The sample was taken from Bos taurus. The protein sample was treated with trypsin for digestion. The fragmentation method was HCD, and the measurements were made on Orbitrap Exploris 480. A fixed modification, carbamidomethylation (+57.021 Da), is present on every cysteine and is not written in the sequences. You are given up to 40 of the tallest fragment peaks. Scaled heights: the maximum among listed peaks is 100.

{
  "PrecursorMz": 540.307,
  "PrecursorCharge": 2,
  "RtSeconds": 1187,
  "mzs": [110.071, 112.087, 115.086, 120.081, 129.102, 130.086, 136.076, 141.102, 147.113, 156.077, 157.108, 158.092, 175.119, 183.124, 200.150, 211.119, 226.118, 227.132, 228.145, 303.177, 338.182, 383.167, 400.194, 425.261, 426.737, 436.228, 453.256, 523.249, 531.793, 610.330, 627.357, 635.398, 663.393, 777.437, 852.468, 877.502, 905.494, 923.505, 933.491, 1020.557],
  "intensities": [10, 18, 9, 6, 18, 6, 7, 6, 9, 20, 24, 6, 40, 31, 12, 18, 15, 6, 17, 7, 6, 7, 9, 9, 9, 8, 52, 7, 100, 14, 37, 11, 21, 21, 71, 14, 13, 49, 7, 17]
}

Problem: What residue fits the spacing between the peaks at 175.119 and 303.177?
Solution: The peaks are 128.058 apart, matching glutamine (Q) with residue mass 128.059.

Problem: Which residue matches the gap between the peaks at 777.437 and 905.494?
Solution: Observed 128.057, residue mass 128.059, matched to glutamine (Q).

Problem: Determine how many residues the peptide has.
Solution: Its length is 9 residues.

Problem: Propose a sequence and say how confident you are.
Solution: RAPQPLNQR
Reliability: confident, 99%

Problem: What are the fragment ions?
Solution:
  175.119 y(1)
  303.177 y(2)
  627.357 y(5)
  852.468 y(7)
  426.737 y(7) 2+
  923.505 y(8)
  228.145 b(2)
  453.256 b(4)
  227.132 b(4) 2+
  663.393 b(6)
  777.437 b(7)
  905.494 b(8)
  157.108 y(1)-H2O
  158.092 y(1)-NH3
  400.194 y(3)-NH3
  610.330 y(5)-NH3
  211.119 b(2)-NH3
  436.228 b(4)-NH3
  200.150 a(2)
  425.261 a(4)
  635.398 a(6)
  877.502 a(8)
  531.793 precursor-NH3 2+
  226.118 int(PQ)
  112.087 imm(R-NH3)

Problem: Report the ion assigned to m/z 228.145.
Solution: The peak at m/z 228.145 comes from b(2), that is, the first 2 residues (RA), charge 1+.

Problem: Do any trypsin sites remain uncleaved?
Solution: 1 skipped, after R1.